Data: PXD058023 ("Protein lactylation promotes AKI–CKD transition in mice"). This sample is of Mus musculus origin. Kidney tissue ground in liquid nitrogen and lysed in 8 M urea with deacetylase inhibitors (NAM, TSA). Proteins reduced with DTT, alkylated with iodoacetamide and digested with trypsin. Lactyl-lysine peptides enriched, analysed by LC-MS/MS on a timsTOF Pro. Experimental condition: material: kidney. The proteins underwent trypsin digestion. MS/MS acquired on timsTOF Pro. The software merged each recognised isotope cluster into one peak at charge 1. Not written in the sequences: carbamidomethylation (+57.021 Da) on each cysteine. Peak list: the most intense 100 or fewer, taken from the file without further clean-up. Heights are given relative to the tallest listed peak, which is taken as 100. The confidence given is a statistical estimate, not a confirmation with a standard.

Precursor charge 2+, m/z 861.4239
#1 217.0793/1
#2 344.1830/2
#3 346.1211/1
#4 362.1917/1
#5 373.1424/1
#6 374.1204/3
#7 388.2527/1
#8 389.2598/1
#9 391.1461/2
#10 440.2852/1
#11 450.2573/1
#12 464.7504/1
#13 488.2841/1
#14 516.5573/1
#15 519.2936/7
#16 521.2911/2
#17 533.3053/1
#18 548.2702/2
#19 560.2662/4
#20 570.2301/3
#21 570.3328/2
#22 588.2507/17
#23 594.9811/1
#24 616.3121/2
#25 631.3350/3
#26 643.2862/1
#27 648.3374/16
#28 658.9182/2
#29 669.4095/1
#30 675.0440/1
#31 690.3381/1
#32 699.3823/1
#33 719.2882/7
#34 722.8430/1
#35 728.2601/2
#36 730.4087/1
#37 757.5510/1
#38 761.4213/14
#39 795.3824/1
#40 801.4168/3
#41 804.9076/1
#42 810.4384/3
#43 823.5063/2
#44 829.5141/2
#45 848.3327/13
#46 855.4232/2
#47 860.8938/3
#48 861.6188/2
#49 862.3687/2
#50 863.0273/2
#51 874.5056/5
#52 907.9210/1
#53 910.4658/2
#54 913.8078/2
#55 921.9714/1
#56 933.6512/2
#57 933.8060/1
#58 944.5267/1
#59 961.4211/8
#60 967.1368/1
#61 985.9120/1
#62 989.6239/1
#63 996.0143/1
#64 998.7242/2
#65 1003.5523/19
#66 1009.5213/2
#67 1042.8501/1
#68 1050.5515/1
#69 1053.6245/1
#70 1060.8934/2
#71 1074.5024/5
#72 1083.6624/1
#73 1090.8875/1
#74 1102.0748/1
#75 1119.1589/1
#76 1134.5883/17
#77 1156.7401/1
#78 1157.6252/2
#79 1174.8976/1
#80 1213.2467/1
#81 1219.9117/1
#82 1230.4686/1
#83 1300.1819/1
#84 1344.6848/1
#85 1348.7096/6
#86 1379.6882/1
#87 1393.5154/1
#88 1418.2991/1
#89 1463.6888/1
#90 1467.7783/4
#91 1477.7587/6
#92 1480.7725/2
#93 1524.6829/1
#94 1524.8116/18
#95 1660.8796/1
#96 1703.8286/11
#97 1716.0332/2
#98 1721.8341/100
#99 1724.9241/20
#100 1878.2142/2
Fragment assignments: 388.25 y3, 519.29 y4, 648.34 y5, 1348.71 y10, 1477.76 y11, 374.12 b3, 1074.50 b8, 795.38 y12-NH3++, 217.08 a2, 346.12 a3, 1721.83 precursor
Match: DEELRRM[Oxidation]QEMLQK
Confidence in the match: 90%
PTMs: oxidation on M7
Chemical formula: C69H120N22O25S2
Calculated monoisotopic mass: 1720.8236 Da
Precursor mass error: +5.6 ppm
Matched intensity: 35%
Backbone bonds with an ion: 5 of 12
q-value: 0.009
Taxon: Mus musculus
Observed mass: 1720.833 Da
Order taken from the database: D1-E2, L4-Q8, L11-K13